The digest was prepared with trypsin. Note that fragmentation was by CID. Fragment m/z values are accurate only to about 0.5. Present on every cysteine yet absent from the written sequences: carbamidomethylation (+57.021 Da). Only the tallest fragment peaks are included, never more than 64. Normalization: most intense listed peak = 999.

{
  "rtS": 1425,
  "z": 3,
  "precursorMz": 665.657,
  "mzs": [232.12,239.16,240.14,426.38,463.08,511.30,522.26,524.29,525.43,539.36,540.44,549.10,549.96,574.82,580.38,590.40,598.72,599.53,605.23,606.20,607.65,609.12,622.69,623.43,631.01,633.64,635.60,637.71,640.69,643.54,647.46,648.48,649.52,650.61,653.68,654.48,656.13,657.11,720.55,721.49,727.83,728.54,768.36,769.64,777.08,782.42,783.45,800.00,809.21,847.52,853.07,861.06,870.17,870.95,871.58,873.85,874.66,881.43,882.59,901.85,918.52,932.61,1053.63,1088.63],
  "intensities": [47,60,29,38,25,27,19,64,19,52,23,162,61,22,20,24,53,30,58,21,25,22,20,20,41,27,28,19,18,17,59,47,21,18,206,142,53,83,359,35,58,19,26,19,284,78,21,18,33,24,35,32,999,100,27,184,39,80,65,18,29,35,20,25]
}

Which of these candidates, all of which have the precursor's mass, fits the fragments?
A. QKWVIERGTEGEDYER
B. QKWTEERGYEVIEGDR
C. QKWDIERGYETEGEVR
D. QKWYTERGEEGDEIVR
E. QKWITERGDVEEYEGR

E
b and y ions with a match: 5 for A, 4 for B, 7 for C, 8 for D and 13 for E.

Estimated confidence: 0.99
Fragment ions: 232.12 (y2+), 239.16 (b2-H2O+), 524.29 (y4+), 525.43 (y4+ isotope), 539.36 (b4-NH3+), 540.44 (b4-NH3+ isotope), 549.10 (b9-H2O++), 605.23 (y10++), 657.11 (b5+), 720.55 (y12++), 777.08 (y13++), 782.42 (y6+), 783.45 (y6+ isotope), 870.17 (y14++), 873.85 (b14-H2O++ or b14-NH3++), 881.43 (y7+), 1053.63 (y9+)